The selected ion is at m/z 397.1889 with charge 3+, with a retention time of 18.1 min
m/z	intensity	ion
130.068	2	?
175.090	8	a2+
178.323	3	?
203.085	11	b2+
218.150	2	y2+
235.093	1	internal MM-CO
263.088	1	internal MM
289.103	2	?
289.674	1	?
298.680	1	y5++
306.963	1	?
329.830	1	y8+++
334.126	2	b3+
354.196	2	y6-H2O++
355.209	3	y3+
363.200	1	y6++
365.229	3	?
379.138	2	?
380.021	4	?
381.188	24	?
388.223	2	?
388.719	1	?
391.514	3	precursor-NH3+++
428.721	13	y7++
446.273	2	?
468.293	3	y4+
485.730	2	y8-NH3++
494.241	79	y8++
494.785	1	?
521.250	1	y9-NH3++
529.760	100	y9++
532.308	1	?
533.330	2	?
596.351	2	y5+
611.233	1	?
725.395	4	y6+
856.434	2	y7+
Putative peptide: MAMMEQIHAK
Estimated probability: 99%
Intensity explained: 83% | Bond coverage: 8 of 9 | Peptide ends: one end was not made by the enzyme | Residues whose order the peaks leave open: A9-K10

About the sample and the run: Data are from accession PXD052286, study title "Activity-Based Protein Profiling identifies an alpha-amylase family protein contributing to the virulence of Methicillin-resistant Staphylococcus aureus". Sample species: Staphylococcus aureus. Sample conditions: strain: USA300 JE2; material: cells; medium: tryptic soy agar with 100 mM MgCl2; time: 24 h growth; extract: streptavidin enrichment of probe-labelled proteins. Enzyme: trypsin. Fragment spectra were generated by CID and measured on LTQ Orbitrap.